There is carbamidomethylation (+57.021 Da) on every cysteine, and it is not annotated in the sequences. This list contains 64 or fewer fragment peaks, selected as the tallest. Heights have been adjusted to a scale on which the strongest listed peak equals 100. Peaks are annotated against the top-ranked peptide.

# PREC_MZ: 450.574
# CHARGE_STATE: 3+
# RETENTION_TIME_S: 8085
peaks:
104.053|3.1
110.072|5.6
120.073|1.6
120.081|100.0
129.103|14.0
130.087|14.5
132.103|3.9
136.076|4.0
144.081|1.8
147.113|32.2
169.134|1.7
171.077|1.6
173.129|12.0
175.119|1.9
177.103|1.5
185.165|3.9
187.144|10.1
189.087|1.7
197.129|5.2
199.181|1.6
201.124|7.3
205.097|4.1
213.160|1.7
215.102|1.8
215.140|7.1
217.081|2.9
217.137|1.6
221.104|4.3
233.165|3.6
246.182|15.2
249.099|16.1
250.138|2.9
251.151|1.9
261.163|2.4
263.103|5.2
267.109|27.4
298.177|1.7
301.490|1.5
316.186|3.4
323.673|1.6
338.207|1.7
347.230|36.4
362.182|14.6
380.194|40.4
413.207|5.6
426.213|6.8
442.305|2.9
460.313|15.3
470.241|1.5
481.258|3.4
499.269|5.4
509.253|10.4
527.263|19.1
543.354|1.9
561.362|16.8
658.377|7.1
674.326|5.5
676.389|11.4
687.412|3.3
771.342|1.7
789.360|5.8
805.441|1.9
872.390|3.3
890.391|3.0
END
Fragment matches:
147.113 → y_1
246.182 → y_2
347.230 → y_3
460.313 → y_4
561.362 → y_5
676.389 → y_6
267.109 → b_2
380.194 → b_3
527.263 → b_4
674.326 → b_5
789.360 → b_6
129.103 → y_1-H2O
130.087 → y_1-NH3
442.305 → y_4-H2O
543.354 → y_5-H2O
658.377 → y_6-H2O
805.441 → y_7-H2O
249.099 → b_2-H2O
362.182 → b_3-H2O
509.253 → b_4-H2O
771.342 → b_6-H2O
872.390 → b_7-H2O
499.269 → a_4
173.129 → internal-TV-CO
187.144 → internal-TI-CO
189.087 → internal-DT-CO
197.129 → internal-TI-H2O
201.124 → internal-TV
215.140 → internal-TI
217.081 → internal-DT
233.165 → internal-LF-CO
251.151 → internal-HL
261.163 → internal-LF
263.103 → internal-FD
298.177 → internal-TIT-H2O
316.186 → internal-TIT
110.072 → imm(H)
120.081 → imm(F)
What it could be:
1. EHLFFDTITVK - confident
Theoretical neutral mass: 1348.7027 Da
Explained intensity: 87%
Cleavages seen: 9 of 10
From protein: Prealbumin-like fold domain-containing protein (PM5, A0A8V0ZFY8)
Position in protein: 370-380
Protein's organism: Gallus gallus
Residues the ladder does not order: E1-H2

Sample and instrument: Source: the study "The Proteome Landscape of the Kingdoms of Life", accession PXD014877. Protein digestion was performed with trypsin. The fragmentation method was HCD, and the measurements were made on Q Exactive.